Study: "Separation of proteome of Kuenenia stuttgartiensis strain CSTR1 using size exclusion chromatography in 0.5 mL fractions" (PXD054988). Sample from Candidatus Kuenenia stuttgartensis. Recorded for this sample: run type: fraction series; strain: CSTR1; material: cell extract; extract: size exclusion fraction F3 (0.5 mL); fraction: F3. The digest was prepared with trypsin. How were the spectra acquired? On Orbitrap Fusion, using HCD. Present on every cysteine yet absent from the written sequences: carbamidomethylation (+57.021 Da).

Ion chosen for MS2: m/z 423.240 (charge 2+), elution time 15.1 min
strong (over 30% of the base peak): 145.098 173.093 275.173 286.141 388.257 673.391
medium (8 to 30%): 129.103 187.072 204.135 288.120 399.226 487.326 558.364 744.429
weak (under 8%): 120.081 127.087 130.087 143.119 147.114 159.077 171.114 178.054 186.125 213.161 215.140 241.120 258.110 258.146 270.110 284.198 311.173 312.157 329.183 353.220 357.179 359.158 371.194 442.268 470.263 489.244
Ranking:
* TADAVLAGK (confident, 99%)
PTMs: none
Molecular formula: C36H64N10O13
Theoretical neutral mass: 844.4654 Da
Intensity explained: 92%
Bonds covered: 8 of 8
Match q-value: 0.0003
Species: Kuenenia stuttgartiensis
Observed mass: 844.465 Da
Identified fragments: y1-18 (129.103), y1-17 (130.087), internal AV-28 (143.119), a2 (145.098), y1 (147.114), internal AD-28 (159.077), internal AV (171.114), b2 (173.093), y2-18 (186.125), internal AD (187.072), y2 (204.135), internal VL (213.161), internal ADA (258.110), y3-17 (258.146), b3-18 (270.110), y3 (275.173), internal AVL (284.198), internal DAV (286.141), b3 (288.120), internal ADAV (357.179), b4 (359.158), y4 (388.257), internal DAVL (399.226), y5 (487.326), y6 (558.364), y7 (673.391), y8 (744.429)